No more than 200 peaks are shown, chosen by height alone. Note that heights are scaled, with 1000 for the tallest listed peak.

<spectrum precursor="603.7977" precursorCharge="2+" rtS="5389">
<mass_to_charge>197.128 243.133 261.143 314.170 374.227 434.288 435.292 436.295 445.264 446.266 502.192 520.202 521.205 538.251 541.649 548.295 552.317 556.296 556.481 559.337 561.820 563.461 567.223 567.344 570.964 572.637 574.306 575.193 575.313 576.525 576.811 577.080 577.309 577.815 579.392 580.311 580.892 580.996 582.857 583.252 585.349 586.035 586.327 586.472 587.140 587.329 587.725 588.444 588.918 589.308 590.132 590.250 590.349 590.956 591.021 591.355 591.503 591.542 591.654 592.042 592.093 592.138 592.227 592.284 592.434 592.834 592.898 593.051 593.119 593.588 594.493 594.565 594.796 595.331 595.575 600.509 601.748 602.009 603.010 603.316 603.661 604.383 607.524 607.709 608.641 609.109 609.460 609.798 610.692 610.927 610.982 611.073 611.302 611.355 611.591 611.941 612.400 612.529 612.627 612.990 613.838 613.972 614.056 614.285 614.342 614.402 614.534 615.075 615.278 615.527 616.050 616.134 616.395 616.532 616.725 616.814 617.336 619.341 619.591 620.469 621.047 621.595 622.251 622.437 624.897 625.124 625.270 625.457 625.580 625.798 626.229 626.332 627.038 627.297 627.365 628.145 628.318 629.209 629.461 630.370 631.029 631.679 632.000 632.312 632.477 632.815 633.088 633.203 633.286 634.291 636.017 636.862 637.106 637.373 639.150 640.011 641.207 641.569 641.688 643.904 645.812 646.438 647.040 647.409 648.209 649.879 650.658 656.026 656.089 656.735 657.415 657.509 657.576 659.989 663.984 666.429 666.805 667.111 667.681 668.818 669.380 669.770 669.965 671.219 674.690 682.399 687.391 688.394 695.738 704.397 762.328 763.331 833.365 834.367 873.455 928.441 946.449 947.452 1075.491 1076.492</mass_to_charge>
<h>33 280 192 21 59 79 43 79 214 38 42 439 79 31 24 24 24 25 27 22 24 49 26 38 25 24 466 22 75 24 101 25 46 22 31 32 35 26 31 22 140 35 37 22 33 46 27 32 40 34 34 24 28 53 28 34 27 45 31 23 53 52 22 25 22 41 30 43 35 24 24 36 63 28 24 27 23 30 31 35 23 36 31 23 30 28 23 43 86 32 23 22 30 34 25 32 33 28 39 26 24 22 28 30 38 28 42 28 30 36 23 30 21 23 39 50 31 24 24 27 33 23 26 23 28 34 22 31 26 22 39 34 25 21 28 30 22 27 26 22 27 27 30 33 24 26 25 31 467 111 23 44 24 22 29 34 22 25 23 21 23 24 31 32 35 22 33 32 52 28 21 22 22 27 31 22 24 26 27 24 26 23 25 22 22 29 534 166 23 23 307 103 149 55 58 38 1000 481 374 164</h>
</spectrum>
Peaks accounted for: y(2) +EL at 261.14 | y(3) +I at 374.23 | y(4) +A at 445.26 | y(5) +E at 574.31 | y(6) +I at 687.39 | y(8) +GE at 873.46 | b(5) at 520.20 | b(6) +I at 633.29 | b(7) +E at 762.33 | b(8) +A at 833.37 | b(9) +I at 946.45 | b(10) +E at 1075.49 | y(2)-H2O at 243.13 | y(5)-H2O at 556.30 | y(6)-H2O at 669.38 | b(5)-H2O at 502.19 | b(6)-H2O at 615.28 | b(9)-H2O at 928.44 | p-H2O++ at 594.80 | internal IEA at 314.17 | y(4) 13C at 446.27 | b(5) 13C at 521.21 | y(5) 13C at 575.31 | b(6) 13C at 634.29 | y(6) 13C at 688.39 | b(7) 13C at 763.33 | b(8) 13C at 834.37 | b(9) 13C at 947.45 | b(10) 13C at 1076.49
Call: GEFGEIEAIEL (99%)
Elemental formula: C54H83N11O20; Calculated monoisotopic mass: 1205.5816 Da; Mass error: -0.6 ppm; Intensity explained: 53%; Backbone bonds with an ion: 7 of 10; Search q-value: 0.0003; From protein: Heterogeneous nuclear ribonucleoprotein A/B (HNRNPAB, Q99729); Organism: Homo sapiens; Stretches of unproven order: G1-F3, G4-E5

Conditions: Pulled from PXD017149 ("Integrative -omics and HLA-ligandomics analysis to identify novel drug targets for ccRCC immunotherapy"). The specimen is from Homo sapiens. The sample: material: tumor tissue; clinical group: clear cell renal cell carcinoma; extract: HLA class I peptides (W6/32 immunoprecipitation). Proteolytic digestion was not part of the sample preparation. Mass spectrometer: LTQ Orbitrap. Fragmentation method: CID.